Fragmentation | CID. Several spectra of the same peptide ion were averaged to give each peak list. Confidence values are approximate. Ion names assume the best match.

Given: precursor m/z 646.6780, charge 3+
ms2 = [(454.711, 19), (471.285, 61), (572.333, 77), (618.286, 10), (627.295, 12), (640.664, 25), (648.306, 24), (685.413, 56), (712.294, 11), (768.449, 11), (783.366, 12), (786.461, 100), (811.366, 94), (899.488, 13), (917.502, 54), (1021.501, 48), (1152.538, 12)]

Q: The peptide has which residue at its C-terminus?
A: Lysine (K)

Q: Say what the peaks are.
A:
471.285: y5
572.333: y6 +T
685.413: y7 +L
786.461: y8 +T
917.502: y9 +M
648.306: b5
811.366: b6 +Y
454.711: b7++ +P
1021.501: b8 +L
1152.538: b9 +M
627.295: b10++ +T
768.449: y8-H2O
899.488: y9-H2O
618.286: b10-H2O++
783.366: a6
640.664: precursor-H2O+++

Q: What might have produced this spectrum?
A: VYTHFYPLMTLTPGGLK
P(correct): 99%

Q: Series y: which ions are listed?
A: y5, y6, y7, y8 and y9.

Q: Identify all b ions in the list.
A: b5, b6, b7, b8, b9 and b10.